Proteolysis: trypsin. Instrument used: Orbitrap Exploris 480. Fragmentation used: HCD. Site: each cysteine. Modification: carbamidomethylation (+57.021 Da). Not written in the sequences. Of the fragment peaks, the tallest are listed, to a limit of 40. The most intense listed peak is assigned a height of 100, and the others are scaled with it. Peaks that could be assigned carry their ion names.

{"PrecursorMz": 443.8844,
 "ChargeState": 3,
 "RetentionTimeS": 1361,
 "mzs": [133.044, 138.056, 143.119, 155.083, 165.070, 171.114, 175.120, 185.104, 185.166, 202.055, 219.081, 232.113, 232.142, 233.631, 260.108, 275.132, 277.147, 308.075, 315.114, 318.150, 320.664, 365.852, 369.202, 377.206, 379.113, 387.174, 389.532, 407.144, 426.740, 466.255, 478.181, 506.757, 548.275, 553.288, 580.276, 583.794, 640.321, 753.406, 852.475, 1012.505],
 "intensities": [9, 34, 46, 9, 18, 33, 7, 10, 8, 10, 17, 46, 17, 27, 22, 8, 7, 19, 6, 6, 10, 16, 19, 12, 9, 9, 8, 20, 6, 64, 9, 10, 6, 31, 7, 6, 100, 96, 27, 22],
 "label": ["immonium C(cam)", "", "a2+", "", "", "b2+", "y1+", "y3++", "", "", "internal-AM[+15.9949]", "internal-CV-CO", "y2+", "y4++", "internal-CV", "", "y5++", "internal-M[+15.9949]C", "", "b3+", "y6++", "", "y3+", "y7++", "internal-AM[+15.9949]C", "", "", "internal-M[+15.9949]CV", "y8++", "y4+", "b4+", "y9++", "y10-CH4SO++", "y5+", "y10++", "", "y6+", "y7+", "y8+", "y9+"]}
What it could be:
1. VAM[+15.9949]CVLSSPHGR: 99%
PTMs: oxidation on M3
Error: -1.2 ppm
Backbone bonds with an ion: 10 of 11
Measured neutral mass: 1328.631 Da
Stretches of unproven order: V1-A2